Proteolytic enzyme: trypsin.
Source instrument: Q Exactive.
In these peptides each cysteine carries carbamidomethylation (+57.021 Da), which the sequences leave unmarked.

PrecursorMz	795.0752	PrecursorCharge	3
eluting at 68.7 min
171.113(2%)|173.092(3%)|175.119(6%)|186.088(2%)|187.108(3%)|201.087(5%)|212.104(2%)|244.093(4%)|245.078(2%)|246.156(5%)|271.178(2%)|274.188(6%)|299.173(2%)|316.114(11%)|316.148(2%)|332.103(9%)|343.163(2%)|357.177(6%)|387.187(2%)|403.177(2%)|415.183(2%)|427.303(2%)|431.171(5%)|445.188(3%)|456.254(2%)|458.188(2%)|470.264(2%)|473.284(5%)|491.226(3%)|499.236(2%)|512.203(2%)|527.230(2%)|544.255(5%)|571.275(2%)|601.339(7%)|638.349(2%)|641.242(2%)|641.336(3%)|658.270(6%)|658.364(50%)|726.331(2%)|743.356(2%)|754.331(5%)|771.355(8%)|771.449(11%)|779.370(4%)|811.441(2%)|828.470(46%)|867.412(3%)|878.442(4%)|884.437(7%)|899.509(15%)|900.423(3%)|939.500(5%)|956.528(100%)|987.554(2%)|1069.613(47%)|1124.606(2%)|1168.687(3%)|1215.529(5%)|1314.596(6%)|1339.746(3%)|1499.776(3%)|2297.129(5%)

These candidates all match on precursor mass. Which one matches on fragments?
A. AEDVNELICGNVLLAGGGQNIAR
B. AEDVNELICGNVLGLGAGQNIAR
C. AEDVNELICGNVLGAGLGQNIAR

Answer: C
How many b and y ions match? 18 for A, 19 for B and 21 for C.

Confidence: 99%
What each peak is: 171.113: int(LG) | 173.092: a2 | 175.119: y1 | 186.088: int(GQ) | 201.087: b2 | 244.093: int(NE) | 245.078: int(ED) | 246.156: y2 | 299.173: int(LGQ) | 316.114: b3 | 332.103: int(CGN) | 343.163: int(VNE) | 357.177: int(NEL) | 387.187: a4 | 415.183: b4 | 431.171: int(CGNV) | 445.188: int(ICGN) | 456.254: y4-NH3 | 458.188: int(EDVN) | 470.264: int(NELI) | 473.284: y4 | 512.203: b5-NH3 | 601.339: y5 | 641.242: b6-NH3 | 641.336: y6-NH3 | 658.270: b6 | 658.364: y6 | 743.356: a7 | 754.331: b7-NH3 | 771.355: b7 | 771.449: y7 | 811.441: y8-NH3 | 828.470: y8 | 867.412: b8-NH3 | 884.437: b8 | 899.509: y9 | 939.500: y10-NH3 | 956.528: y10 | 1069.613: y11 | 1168.687: y12 | 1215.529: b11 | 1314.596: b12 | 1339.746: y14 | 1499.776: y15